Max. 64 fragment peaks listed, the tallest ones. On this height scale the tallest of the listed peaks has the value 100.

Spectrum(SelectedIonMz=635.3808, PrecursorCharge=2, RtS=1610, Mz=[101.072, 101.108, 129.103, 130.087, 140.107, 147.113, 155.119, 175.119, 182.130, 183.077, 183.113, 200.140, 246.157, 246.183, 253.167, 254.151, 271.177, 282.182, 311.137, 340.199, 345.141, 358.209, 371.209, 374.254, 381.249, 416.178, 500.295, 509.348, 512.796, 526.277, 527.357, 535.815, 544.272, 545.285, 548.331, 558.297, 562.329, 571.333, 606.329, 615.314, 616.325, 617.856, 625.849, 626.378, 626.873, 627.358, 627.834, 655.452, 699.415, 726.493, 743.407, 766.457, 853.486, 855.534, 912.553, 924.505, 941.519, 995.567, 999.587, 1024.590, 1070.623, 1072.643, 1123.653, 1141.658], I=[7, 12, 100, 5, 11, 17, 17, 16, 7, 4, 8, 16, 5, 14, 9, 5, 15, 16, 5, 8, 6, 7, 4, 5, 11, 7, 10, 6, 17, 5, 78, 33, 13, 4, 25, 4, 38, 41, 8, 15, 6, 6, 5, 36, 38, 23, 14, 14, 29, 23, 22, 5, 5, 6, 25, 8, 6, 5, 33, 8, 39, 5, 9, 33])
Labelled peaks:
147.113 y(1)
246.183 y(2)
527.357 y(4)
655.452 y(5)
726.493 y(6)
855.534 y(7)
912.553 y(8)
999.587 y(9)
500.295 y(9) 2+
1070.623 y(10)
535.815 y(10) 2+
1141.658 y(11)
571.333 y(11) 2+
200.140 b(2)
271.177 b(3)
358.209 b(4)
544.272 b(6)
615.314 b(7)
743.407 b(8)
1024.590 b(10)
512.796 b(10) 2+
1123.653 b(11)
562.329 b(11) 2+
129.103 y(1)-H2O
130.087 y(1)-NH3
509.348 y(4)-H2O
182.130 b(2)-H2O
183.113 b(2)-NH3
253.167 b(3)-H2O
254.151 b(3)-NH3
340.199 b(4)-H2O
101.108 a(1)
626.378 precursor-H2O 2+
626.873 precursor-NH3 2+
282.182 internal-PK(+56.03)
345.141 internal-ASGE
381.249 internal-PK(+56.03)V
Call: KAASGEAKPK(+56.03)VK 90%
Modifications: propionylation on K10; Molecular formula: C56H100N16O17; Theoretical neutral mass: 1268.7452 Da; Matched intensity: 77%; Bond coverage: 10 of 11; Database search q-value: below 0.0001; Precursor neutral mass: 1268.747 Da; Order not fixed by the main ion series: P9-K10

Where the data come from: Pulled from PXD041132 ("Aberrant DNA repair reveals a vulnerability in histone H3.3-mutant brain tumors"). Sample species: Homo sapiens. The sample: strain: U2OS; material: cells (histone gel bands from total extract). Protease for the digest: trypsin. Measured on Q Exactive HF (HCD).